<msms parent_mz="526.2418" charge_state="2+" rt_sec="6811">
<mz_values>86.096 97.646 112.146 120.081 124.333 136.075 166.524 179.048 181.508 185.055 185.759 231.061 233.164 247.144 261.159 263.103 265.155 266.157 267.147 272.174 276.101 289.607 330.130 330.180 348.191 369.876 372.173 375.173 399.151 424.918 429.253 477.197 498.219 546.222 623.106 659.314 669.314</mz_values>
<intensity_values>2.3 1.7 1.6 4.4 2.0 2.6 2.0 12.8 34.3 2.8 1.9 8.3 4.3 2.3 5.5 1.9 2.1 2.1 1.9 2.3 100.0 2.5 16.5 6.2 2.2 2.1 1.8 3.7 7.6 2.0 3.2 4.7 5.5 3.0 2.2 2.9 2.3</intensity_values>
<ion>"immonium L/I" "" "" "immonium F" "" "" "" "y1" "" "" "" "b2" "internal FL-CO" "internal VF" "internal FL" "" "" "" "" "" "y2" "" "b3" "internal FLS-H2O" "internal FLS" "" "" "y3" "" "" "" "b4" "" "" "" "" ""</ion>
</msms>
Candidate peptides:
1. DDVFLSVPC[Carbamidomethyl] (high, 99%)
Modifications: carbamidomethylation on C9 | Theoretical neutral mass: 1050.4692 Da | Precursor mass error: -0.1 ppm | Bond coverage: 6 of 8 | Species: Homo sapiens | Observed mass: 1050.469 Da | Specificity: one end was not made by the enzyme | Order taken from the database: L5-S6

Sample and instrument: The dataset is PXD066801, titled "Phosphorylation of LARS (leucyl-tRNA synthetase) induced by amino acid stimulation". In terms of species, the sample is from Homo sapiens. Enzyme used for proteolysis: trypsin. MS/MS acquired on Orbitrap Eclipse.